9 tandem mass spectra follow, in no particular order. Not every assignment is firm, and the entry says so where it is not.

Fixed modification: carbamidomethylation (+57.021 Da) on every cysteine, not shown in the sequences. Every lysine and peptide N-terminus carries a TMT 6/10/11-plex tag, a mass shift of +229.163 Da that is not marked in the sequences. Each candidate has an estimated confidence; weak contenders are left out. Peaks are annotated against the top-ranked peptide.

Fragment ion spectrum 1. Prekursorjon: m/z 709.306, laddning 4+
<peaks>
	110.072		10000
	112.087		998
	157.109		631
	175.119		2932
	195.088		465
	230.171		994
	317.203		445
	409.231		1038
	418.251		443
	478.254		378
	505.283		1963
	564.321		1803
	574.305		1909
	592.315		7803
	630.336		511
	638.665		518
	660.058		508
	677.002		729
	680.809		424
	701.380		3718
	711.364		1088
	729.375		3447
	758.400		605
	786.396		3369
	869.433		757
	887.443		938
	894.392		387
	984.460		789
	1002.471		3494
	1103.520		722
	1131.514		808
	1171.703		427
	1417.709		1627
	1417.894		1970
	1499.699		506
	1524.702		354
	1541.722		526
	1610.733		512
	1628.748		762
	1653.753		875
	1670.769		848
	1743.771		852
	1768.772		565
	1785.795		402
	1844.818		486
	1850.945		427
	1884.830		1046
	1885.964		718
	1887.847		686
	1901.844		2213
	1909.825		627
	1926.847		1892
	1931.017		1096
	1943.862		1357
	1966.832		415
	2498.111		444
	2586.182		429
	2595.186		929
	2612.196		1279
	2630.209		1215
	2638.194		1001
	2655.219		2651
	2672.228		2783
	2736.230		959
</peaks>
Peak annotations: y1 +R at 175.119, y3 +PH at 409.231, b1 +S at 317.203, b2 +T at 418.251, b3 +S at 505.283, b4 +S at 592.315, b5 +H at 729.375, b6 +G at 786.396, b7 +T at 887.443, b8 +D at 1002.471, b9 +E at 1131.514, y1-H2O at 157.109, y4-H3PO4 at 478.254, b4-H2O at 574.305, b5-H2O at 711.364, b7-H2O at 869.433, b8-H2O at 984.460, a4 at 564.321, a5 at 701.380, a6 at 758.400, a9 at 1103.520, int HG at 195.088, immonium H at 110.072, immonium R-NH3 at 112.087, tag ion at 230.171
Best hit: STSSHGTDEM(+15.99)ESSSYRDRS(+79.97)PHR
P(correct): 0.70
Lower-ranked matches: STSSHGTDEM(+15.99)ES(+79.97)SSYRDRSPHR (prob. 0.10); STSSHGTDEM(+15.99)ESSS(+79.97)YRDRSPHR (prob. 0.10); STSSHGTDEM(+15.99)ESS(+79.97)SYRDRSPHR (prob. 0.10)
These differ only in where the modification sits.

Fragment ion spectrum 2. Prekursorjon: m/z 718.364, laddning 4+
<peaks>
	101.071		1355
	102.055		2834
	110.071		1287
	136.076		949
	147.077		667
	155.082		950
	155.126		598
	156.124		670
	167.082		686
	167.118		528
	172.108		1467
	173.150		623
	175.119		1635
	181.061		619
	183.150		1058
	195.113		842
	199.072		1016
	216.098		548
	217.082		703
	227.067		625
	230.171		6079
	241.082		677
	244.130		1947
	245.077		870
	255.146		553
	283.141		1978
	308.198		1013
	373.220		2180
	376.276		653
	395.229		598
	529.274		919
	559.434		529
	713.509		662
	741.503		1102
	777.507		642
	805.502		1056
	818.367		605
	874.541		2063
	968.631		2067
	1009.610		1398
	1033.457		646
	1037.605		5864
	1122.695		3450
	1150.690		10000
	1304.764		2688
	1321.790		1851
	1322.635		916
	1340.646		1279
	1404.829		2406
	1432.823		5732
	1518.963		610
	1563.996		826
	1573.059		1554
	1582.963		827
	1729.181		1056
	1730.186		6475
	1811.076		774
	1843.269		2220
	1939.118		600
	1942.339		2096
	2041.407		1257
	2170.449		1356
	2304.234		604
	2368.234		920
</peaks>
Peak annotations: y1 +R at 175.119, y3 +PT at 373.220, b4 at 874.541, b5 +Y at 1037.605, b6 +I at 1150.690, b8 +PG at 1304.764, b9 +Q at 1432.823, y5-H3PO4 at 529.274, y8-H3PO4 at 818.367, y10-H3PO4 at 1033.457, y13-H3PO4 at 1340.646, a5 at 1009.610, a6 at 1122.695, a9 at 1404.829, int PGQ at 283.141, int PPL at 308.198, int PPLS at 395.229, immonium Q at 101.071, immonium E at 102.055, immonium Y at 136.076, tag ion at 230.171
Best hit: TGKEYIPGQPPLSQSSDSS(+79.97)PTR
P(correct): 0.65
Lower-ranked matches: TGKEYIPGQPPLSQSSDS(+79.97)SPTR (prob. 0.15)
These differ only in where the modification sits.

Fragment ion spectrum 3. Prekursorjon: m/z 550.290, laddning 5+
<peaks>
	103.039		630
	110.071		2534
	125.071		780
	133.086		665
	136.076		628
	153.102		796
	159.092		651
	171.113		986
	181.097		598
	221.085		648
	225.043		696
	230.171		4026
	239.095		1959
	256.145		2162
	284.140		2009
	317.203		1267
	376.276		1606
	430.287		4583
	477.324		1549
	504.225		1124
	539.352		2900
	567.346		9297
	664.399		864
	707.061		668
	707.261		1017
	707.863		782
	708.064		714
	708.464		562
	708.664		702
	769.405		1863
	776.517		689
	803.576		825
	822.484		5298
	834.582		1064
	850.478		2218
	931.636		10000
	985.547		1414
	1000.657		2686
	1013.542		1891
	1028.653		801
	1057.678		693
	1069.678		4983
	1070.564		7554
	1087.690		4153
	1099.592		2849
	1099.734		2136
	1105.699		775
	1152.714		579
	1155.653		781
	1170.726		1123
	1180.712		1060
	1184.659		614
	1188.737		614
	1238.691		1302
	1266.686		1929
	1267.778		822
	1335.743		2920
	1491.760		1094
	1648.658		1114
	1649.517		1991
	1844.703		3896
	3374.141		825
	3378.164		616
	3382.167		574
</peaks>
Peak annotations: y1 +K at 376.276, y2 +T at 477.324, y3 +K at 834.582, y4 +P at 931.636, b1 +S at 317.203, b2 +L at 430.287, b3 +H at 567.346, b4 +P at 664.399, b5 +W at 850.478, b6 +Y at 1013.542, b7 +G at 1070.564, y5-H3PO4 at 1000.657, y6-H3PO4 at 1087.690, y7-H3PO4 at 1188.737, b9-H3PO4 at 1266.686, a3 at 539.352, a5 at 822.484, a6 at 985.547, int GI at 171.113, int PW-CO at 256.145, int PW at 284.140, int PWYG at 504.225, immonium H at 110.071, immonium Y at 136.076, immonium W at 159.092, tag ion at 230.171
Best hit: SLHPWYGIT(+79.97)PTSS(+79.97)PKTK
P(correct): 0.90
Calculated monoisotopic mass: 2746.4105 Da

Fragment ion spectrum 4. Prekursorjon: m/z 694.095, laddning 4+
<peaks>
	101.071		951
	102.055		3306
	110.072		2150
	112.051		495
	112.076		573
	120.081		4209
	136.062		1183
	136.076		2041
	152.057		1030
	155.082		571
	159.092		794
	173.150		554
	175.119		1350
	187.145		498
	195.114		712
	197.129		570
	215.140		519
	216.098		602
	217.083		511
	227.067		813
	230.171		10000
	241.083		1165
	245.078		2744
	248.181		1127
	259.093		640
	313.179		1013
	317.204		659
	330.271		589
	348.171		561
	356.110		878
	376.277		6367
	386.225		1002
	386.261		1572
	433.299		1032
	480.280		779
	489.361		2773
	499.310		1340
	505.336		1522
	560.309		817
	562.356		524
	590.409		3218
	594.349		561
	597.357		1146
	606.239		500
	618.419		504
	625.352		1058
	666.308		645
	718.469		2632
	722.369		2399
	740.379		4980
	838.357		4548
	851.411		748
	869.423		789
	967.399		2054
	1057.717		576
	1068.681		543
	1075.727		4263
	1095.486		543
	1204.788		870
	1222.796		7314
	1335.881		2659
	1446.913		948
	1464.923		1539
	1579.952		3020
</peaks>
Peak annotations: y1 +K at 376.277, y2 +L at 489.361, y3 +T at 590.409, y5 +GA at 718.469, y6 +K at 1075.727, y7 +F at 1222.796, y8 +L at 1335.881, y9 +E at 1464.923, y10 +D at 1579.952, b1 +S at 317.204, y6-H2O at 1057.717, y7-H2O at 1204.788, y9-H2O at 1446.913, b2-H3PO4 at 386.225, b3-H3PO4 at 499.310, b4-H3PO4 at 666.308, b6-H3PO4 at 838.357, b7-H3PO4 at 967.399, int TL-CO at 187.145, int TL-H2O at 197.129, int TL at 215.140, int DE-CO at 217.083, int DE-H2O at 227.067, int EE-H2O at 241.083, int DE at 245.078, int EE at 259.093, int FK at 505.336, int FKG at 562.356, int LFK at 618.419, immonium E at 102.055, immonium F at 120.081, tag ion at 230.171
Best hit: SS(+79.97)LS(+79.97)GDEEDELFKGATLK
P(correct): 0.90
Lower-ranked matches: S(+79.97)SLS(+79.97)GDEEDELFKGATLK (prob. 0.10)
These differ only in where the modification sits.
Calculated monoisotopic mass: 2772.3480 Da

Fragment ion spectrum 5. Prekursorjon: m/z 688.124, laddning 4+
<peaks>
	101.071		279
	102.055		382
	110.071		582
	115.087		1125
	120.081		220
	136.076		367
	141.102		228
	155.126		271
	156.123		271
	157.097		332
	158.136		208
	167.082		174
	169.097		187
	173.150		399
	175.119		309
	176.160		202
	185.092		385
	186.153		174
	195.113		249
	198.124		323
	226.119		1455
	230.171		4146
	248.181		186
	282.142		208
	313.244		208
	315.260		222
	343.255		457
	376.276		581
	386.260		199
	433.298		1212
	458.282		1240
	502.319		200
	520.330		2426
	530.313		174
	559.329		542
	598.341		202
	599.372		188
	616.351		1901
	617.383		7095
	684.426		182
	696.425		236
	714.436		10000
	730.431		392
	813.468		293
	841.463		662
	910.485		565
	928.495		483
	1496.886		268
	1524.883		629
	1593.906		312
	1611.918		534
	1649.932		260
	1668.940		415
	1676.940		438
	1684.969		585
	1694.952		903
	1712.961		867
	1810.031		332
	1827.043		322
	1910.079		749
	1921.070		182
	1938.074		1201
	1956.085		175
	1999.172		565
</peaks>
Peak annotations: y1 +K at 376.276, y2 +G at 433.298, y3 +S at 520.330, y4 +P at 617.383, y5 +P at 714.436, b1 +L at 343.255, b2 +D at 458.282, b3 +T at 559.329, b4 +G at 616.351, b6 +PQ at 841.463, b7 +S at 928.495, y3-H2O at 502.319, y4-H2O at 599.372, y5-H2O at 696.425, b4-H2O at 598.341, b7-H2O at 910.485, b11-H3PO4 at 1524.883, b12-H3PO4 at 1611.918, b13-H3PO4 at 1712.961, b15-H3PO4 at 1938.074, a1 at 315.260, a6 at 813.468, int PS-CO at 157.097, int PS-H2O at 167.082, int PS at 185.092, int PP at 195.113, int PQ-CO at 198.124, int PQ at 226.119, immonium Q at 101.071, tag ion at 230.171
Best hit: LDTGPQSLS(+79.97)GKSTPQPPSGK
P(correct): 0.55
Lower-ranked matches: LDTGPQSLSGKST(+79.97)PQPPSGK (prob. 0.20); LDTGPQSLSGKS(+79.97)TPQPPSGK (prob. 0.20)
These differ only in where the modification sits.

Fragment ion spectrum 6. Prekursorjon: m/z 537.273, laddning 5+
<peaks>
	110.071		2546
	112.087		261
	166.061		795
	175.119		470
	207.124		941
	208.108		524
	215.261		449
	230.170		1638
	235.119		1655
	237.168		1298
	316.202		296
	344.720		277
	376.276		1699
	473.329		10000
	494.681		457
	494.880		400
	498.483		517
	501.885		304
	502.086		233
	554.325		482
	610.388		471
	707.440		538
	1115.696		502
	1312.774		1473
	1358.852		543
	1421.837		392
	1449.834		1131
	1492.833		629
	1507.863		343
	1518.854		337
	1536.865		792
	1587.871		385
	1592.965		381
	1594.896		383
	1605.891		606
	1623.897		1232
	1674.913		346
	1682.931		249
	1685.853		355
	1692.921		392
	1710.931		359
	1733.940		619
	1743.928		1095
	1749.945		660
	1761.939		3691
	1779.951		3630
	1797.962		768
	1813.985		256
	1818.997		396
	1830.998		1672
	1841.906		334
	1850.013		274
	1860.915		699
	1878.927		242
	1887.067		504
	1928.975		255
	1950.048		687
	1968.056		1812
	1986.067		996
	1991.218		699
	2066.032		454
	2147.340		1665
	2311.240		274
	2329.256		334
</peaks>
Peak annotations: y1 +K at 376.276, y2 +P at 473.329, y2++ at 237.168, y3 +H at 610.388, y4 +P at 707.440, b6 at 1115.696, b8-H3PO4 at 1312.774, b9-H3PO4 at 1449.834, b10-H3PO4 at 1536.865, b11-H3PO4 at 1623.897, b12-H3PO4 at 1710.931, immonium H at 110.071, immonium R-NH3 at 112.087, tag ion at 230.170
Best hit: SKTPSRQS(+79.97)HSSSS(+79.97)PHPK
P(correct): 0.45
Lower-ranked matches: SKTPSRQSHS(+79.97)SSS(+79.97)PHPK (prob. 0.15); SKTPSRQSHSS(+79.97)SS(+79.97)PHPK (prob. 0.05); SKTPSRQSHSSS(+79.97)S(+79.97)PHPK (prob. 0.05)
These differ only in where the modification sits.

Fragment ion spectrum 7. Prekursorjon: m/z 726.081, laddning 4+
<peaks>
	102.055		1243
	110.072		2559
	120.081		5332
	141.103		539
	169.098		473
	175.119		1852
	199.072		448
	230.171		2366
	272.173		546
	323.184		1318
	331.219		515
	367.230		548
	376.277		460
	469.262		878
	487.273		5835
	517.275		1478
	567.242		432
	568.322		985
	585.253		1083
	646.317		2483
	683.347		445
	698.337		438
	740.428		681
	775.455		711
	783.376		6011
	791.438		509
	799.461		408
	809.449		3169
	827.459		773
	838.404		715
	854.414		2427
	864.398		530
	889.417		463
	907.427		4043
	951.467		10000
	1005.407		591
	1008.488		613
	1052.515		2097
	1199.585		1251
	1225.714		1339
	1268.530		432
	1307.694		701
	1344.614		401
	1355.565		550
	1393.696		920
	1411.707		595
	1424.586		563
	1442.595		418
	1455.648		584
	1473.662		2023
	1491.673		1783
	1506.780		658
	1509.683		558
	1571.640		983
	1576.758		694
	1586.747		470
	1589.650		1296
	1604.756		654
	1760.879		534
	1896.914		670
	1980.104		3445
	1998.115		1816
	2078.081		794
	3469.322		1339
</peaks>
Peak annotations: y1 +R at 175.119, y4 +ENV at 517.275, y5 +E at 646.317, y6 +H at 783.376, y7 +A at 854.414, y8 +P at 951.467, y9 +T at 1052.515, y10 +F at 1199.585, y17 at 1896.914, b1 +T at 331.219, b3 +SS(+79.97) at 585.253, b5 +PR at 838.404, b6 +S(+79.97) at 1005.407, b12 at 1589.650, b3-H3PO4 at 487.273, b3-H2O at 567.242, b5-H3PO4 at 740.428, b6-H3PO4 at 907.427, b9-H2O at 1268.530, b10-H2O at 1355.565, b11-H2O at 1442.595, b12-H3PO4 at 1491.673, b12-H2O at 1571.640, b13-H3PO4 at 1604.756, int PA-CO at 141.103, int PA at 169.098, immonium E at 102.055, immonium H at 110.072, immonium F at 120.081, tag ion at 230.171
Best hit: TSS(+79.97)PRS(+79.97)PPSSSEIFTPAHEENVR
P(correct): 0.75
Lower-ranked matches: TS(+79.97)SPRS(+79.97)PPSSSEIFTPAHEENVR (prob. 0.20)
These differ only in where the modification sits.

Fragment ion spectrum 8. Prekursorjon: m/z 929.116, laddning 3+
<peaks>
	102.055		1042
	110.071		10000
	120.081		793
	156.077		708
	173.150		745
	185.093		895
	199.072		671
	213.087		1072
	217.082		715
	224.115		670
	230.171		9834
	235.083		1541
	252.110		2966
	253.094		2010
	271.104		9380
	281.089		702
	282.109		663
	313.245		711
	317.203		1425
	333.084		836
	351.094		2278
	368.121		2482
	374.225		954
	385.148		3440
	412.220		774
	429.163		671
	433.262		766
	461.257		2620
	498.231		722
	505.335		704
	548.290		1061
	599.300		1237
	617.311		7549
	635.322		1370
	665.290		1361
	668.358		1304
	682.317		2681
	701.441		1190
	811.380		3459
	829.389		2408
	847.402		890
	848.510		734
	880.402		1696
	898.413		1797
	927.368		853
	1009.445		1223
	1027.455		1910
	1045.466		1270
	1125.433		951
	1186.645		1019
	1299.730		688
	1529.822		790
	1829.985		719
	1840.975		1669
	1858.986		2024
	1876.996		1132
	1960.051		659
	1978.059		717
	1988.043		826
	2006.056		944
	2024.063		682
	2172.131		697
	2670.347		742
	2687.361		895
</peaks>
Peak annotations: y2 +HD at 271.104, y3 +N at 385.148, y4 +I at 498.231, y6 +PS at 682.317, y7 +F at 829.389, y8 +K at 1186.645, y9 +L at 1299.730, y11 +TE at 1529.822, b1 +S at 317.203, b2 +G at 374.225, b3 +S at 461.257, b4 +S at 548.290, b5 +S at 635.322, b7 +PD at 847.402, y2-H2O at 253.094, y3-NH3 at 368.121, y6-NH3 at 665.290, y7-H2O at 811.380, y14-H3PO4 at 1840.975, b5-H2O at 617.311, b9-H3PO4 at 1045.466, b9-H2O at 1125.433, b14-H3PO4 at 1858.986, b15-H3PO4 at 2006.056, a3 at 433.262, int SP at 185.093, int PD at 213.087, int NH-CO at 224.115, int NH at 252.110, int PSIN at 412.220, int KF at 505.335, int TELK at 701.441, immonium E at 102.055, immonium H at 110.071, immonium F at 120.081, tag ion at 230.171
Best hit: SGSSSPDS(+79.97)EITELKFPSINHD
P(correct): 0.75
Lower-ranked matches: SGSSS(+79.97)PDSEITELKFPSINHD (prob. 0.20)
These differ only in where the modification sits.

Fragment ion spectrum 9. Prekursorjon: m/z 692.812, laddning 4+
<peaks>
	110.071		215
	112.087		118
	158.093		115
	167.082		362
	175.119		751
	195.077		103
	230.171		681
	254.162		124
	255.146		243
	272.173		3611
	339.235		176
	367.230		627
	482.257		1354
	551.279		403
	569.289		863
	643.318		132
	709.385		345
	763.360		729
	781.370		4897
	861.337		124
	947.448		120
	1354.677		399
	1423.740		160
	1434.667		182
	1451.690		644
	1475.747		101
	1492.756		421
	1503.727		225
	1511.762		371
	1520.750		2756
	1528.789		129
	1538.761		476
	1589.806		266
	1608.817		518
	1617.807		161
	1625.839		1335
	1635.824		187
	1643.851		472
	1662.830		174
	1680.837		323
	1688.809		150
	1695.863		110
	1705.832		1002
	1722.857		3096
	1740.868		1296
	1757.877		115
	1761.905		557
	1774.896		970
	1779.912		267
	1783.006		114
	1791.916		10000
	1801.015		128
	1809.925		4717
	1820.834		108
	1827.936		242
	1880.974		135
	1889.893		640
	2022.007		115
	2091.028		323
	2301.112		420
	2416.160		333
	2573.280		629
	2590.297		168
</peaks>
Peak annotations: y1 +R at 175.119, y2 +P at 272.173, b1 +H at 367.230, b2 +D at 482.257, b5 +S(+79.97)PD at 861.337, y1-NH3 at 158.093, y2-H2O at 254.162, y2-NH3 at 255.146, y7-H3PO4 at 643.318, y14-H3PO4 at 1528.789, y15-H3PO4 at 1625.839, y17-H3PO4 at 1809.925, y17-H2O at 1889.893, y19-H3PO4 at 2022.007, b3-H3PO4 at 551.279, b5-H3PO4 at 763.360, b7-H3PO4 at 947.448, a1 at 339.235, immonium H at 110.071, immonium R-NH3 at 112.087, tag ion at 230.171
Best hit: HDS(+79.97)PDPSPPRRPQHNSSGAS(+79.97)PR
P(correct): 0.45
Lower-ranked matches: HDSPDPS(+79.97)PPRRPQHNSSGAS(+79.97)PR (prob. 0.35)
These differ only in where the modification sits.

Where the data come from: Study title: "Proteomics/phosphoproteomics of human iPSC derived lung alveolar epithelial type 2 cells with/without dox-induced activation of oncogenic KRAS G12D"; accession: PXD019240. The origin of the sample is Homo sapiens. The enzyme used for digestion was trypsin. Data were collected on Q Exactive HF-X. The peak lists were processed by MaxQuant, which moves fragments of known charge to their 1+ m/z.